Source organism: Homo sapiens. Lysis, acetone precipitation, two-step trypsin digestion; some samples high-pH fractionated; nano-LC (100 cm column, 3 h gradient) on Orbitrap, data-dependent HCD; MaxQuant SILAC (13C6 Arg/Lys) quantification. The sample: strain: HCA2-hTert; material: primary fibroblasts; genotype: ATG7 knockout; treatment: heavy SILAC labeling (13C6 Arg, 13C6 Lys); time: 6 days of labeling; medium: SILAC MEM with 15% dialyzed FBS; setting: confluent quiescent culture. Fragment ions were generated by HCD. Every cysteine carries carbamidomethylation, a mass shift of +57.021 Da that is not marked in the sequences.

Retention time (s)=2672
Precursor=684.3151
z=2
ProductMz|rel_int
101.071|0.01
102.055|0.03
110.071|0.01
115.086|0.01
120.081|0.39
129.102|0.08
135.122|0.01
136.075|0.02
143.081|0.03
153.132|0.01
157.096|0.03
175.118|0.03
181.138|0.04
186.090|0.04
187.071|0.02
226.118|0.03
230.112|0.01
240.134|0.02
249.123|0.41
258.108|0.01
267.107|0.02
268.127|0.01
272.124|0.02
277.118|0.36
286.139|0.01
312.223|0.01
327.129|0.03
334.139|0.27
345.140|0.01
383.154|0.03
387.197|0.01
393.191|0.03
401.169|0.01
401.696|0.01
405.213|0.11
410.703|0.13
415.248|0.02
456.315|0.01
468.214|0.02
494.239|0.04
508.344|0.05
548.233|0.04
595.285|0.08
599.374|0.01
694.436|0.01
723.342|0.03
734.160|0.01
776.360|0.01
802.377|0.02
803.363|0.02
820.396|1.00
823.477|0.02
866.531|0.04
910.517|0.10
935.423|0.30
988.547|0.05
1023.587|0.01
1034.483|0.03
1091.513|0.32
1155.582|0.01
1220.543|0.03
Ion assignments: y1 +R at 175.118, y3 +SM at 393.191, y4 +T at 494.239, y5 +T at 595.285, y6 +Q at 723.342, y7 +P at 820.396, y7++ at 410.703, y8 +D at 935.423, y8++ at 468.214, y9 +V at 1034.483, y10 +G at 1091.513, b2 +FE at 277.118, b3 +G at 334.139, b5 +VD at 548.233, y7-NH3 at 803.363, y7-H2O++ at 401.696, a2 at 249.123, GV-CO internal at 129.102, GV internal at 157.096, EG internal at 187.071, PQ internal at 226.118, QT internal at 230.112, EGV-H2O internal at 268.127, GVD internal at 272.124, EGV internal at 286.139, EGVD internal at 401.169, Imm-Q at 101.071, Imm-E at 102.055, Imm-F at 120.081
Best match: FEGVDPQTTSMR
How sure: confident
Not ruled out: n/a
Molecular formula: C57H90N16O21S
Calculated monoisotopic mass: 1366.6187 Da
Error: -2.2 ppm
Intensity explained: 82%
Source protein: Rab GDP dissociation inhibitor alpha (GDI1, P31150)
Measured neutral mass: 1366.616 Da